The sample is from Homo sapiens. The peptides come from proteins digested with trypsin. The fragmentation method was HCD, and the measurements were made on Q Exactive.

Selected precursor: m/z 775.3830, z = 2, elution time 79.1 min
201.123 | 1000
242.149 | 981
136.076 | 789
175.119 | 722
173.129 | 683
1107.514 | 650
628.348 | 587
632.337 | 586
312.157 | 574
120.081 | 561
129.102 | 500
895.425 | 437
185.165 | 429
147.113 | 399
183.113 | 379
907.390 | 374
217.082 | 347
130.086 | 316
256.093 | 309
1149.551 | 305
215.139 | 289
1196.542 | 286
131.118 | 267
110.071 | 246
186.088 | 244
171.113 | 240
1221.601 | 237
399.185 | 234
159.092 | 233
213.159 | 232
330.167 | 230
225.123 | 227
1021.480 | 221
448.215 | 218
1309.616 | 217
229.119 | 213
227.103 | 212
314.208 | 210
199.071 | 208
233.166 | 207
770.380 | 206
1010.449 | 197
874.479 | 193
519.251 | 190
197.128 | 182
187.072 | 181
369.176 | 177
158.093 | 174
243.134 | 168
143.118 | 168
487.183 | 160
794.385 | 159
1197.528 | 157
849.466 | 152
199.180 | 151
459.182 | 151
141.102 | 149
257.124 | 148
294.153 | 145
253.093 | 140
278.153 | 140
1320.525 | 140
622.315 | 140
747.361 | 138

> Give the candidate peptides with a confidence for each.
{"ISELSLC(+57.02)DLAGSER": "99%"}

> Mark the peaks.
201.123 = b2; 242.149 = int(LAG); 175.119 = y1; 173.129 = a2; 1107.514 = y10; 632.337 = y6; 312.157 = b3-H2O; 183.113 = b2-H2O; 907.390 = y8; 330.167 = b3; 448.215 = y4; 314.208 = int(LSL); 519.251 = y5; 158.093 = y1-NH3; 747.361 = y7

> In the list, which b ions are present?
b2 and b3.

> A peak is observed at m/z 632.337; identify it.
m/z 632.337: y6, the last 6 residues (LAGSER), charge 1+.

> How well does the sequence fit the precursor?
Compared with the calculated m/z (775.3800), the error amounts to +3.9 ppm.

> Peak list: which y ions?
y1, y4, y5, y6, y7, y8 and y10.